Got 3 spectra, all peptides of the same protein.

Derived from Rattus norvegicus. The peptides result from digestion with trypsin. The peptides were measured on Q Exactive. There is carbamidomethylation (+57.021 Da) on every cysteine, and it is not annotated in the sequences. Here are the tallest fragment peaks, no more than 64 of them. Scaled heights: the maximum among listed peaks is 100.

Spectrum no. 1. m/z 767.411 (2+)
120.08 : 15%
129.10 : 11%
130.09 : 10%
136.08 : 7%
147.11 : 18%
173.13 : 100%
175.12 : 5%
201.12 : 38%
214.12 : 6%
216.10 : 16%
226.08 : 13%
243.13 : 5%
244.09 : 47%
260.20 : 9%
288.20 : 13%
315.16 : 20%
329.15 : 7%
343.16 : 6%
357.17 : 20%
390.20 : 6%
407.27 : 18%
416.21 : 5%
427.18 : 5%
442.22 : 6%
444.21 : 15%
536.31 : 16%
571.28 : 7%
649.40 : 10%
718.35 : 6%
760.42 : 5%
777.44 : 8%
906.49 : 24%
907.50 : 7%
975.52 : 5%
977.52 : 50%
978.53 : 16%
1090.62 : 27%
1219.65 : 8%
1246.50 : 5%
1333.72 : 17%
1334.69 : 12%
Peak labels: 120.08 = Imm-F | 129.10 = y1-H2O | 130.09 = y1-NH3 | 147.11 = y1 | 173.13 = a2 | 201.12 = b2 | 214.12 = int. VN | 216.10 = int. NE-CO | 226.08 = int. NE-H2O | 243.13 = int. EL | 244.09 = int. NE | 260.20 = y2 | 315.16 = b3 | 329.15 = int. AEQ | 343.16 = int. VNE | 390.20 = int. LEF | 407.27 = y3 | 416.21 = a4 | 427.18 = b4-NH3 | 444.21 = b4 | 536.31 = y4 | 649.40 = y5 | 760.42 = y6-NH3 | 777.44 = y6 | 906.49 = y7 | 977.52 = y8 | 1090.62 = y9 | 1219.65 = y10 | 1333.72 = y11
Proposed peptide: TVNELAEQLEFIK
Posterior probability: 99%

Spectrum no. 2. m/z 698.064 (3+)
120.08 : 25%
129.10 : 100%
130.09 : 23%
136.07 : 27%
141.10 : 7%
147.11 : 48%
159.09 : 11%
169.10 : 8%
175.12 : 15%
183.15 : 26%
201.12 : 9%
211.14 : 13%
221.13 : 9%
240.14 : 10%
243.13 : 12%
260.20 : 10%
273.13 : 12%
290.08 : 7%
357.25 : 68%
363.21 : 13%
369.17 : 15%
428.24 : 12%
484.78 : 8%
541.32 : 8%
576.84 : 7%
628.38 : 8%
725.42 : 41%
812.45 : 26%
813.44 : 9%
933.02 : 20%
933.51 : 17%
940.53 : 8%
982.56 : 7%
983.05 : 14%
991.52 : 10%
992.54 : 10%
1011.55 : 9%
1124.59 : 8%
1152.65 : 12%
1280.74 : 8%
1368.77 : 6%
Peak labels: 129.10 = y1-H2O | 130.09 = y1-NH3 | 141.10 = int. PA-CO | 147.11 = y1 | 169.10 = int. PA | 211.14 = b2-NH3 | 240.14 = int. PAA | 260.20 = y2 | 357.25 = y3 | 363.21 = y7++ | 428.24 = b7++ | 484.78 = b8++ | 541.32 = b9++ | 576.84 = b10++ | 628.38 = y6 | 725.42 = y7 | 812.45 = y8 | 933.02 = y17++ | 982.56 = y18++ | 1011.55 = y10 | 1152.65 = b10 | 1280.74 = b11
Proposed peptide: KVNEIRDILAQSPAAEPLK
Posterior probability: 99%

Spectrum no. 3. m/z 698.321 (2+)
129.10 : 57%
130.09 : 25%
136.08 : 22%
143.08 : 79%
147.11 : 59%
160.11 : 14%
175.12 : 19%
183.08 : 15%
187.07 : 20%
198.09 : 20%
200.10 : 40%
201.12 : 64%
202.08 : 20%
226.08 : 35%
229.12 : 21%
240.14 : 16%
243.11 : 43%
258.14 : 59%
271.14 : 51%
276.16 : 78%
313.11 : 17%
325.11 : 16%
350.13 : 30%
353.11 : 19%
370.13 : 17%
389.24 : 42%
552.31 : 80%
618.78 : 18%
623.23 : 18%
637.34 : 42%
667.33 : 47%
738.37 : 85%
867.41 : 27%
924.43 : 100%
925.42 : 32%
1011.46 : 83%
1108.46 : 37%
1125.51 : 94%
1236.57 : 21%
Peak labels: 129.10 = y1-H2O | 130.09 = y1-NH3 | 136.08 = Imm-Y | 143.08 = b2 | 147.11 = y1 | 187.07 = int. GE | 200.10 = int. AQ | 202.08 = int. NS | 243.11 = int. QN | 258.14 = y2-H2O | 271.14 = b3 | 276.16 = y2 | 350.13 = int. ADY | 389.24 = y3 | 552.31 = y4 | 618.78 = y11-NH3++ | 667.33 = y5 | 738.37 = y6 | 867.41 = y7 | 924.43 = y8 | 1011.46 = y9 | 1108.46 = y10-NH3 | 1125.51 = y10
Proposed peptide: AAQNSGEADYIEK
Posterior probability: 99%

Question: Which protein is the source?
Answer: Laminin subunit beta-1 (Lamb1, A0A8I5ZQ25).